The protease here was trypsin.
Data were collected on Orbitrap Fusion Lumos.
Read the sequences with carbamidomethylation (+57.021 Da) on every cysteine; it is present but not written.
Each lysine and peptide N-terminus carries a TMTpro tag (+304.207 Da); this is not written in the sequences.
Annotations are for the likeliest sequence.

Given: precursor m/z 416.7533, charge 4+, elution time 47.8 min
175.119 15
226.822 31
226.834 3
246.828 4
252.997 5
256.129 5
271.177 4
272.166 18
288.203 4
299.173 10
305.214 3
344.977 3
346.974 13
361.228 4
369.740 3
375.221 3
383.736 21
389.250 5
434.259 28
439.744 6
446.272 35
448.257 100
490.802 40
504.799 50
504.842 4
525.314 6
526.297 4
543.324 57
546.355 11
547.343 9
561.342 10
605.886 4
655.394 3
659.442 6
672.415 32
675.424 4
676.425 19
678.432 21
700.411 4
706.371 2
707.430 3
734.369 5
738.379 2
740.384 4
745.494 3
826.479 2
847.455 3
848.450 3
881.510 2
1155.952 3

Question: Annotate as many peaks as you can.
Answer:
| m/z | ion |
|---|---|
| 175.119 | y1 +R |
| 288.203 | y2 +L |
| 389.250 | y3 +T |
| 446.272 | y4 +G |
| 543.324 | y5 +P |
| 272.166 | y5^2+ |
| 383.736 | b4^2+ |
| 448.257 | b5^2+ +E |
| 299.173 | b5^3+ |
| 504.799 | b6^2+ +L |
| 561.342 | b7^2+ +L |
| 271.177 | y2-17 |
| 525.314 | y5-18 |
| 526.297 | y5-17 |
| 881.510 | y8-17 |
| 375.221 | b4-17^2+ |
| 439.744 | b5-17^2+ |
| 256.129 | PGT internal |
| 305.214 | cleaved tag |

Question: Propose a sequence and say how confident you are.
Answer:
1. ARPHELLPGTLR (prob. 99%)